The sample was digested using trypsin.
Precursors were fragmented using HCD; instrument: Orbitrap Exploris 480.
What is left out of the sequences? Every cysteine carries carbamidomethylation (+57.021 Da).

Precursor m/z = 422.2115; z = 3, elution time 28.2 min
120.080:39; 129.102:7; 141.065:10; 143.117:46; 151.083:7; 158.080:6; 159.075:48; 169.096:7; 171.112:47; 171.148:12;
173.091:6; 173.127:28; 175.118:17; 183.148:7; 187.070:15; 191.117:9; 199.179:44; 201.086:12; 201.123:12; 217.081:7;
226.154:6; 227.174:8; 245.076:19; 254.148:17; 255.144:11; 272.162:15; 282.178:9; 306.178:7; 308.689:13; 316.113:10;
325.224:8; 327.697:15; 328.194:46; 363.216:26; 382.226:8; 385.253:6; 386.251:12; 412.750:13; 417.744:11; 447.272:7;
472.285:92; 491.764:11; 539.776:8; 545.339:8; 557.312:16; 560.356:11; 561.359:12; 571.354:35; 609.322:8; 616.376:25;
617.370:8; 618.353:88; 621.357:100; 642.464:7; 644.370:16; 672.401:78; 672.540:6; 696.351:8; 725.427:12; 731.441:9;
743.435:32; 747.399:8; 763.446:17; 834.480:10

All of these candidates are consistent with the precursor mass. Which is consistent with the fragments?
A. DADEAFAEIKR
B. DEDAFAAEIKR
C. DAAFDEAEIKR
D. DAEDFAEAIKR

The answer is A. b and y ion matches: 10 for A, 7 for B, 6 for C and 8 for D.

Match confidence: 99%
Marked peaks: 159.08 is a2, 120.08 is imm. F, 616.38 is y5, 175.12 is y1, 763.45 is y6, 187.07 is b2, 308.69 is y5^2, 417.74 is y7^2, 834.48 is y7, 382.23 is y6^2, 545.34 is y4, 539.78 is y9^2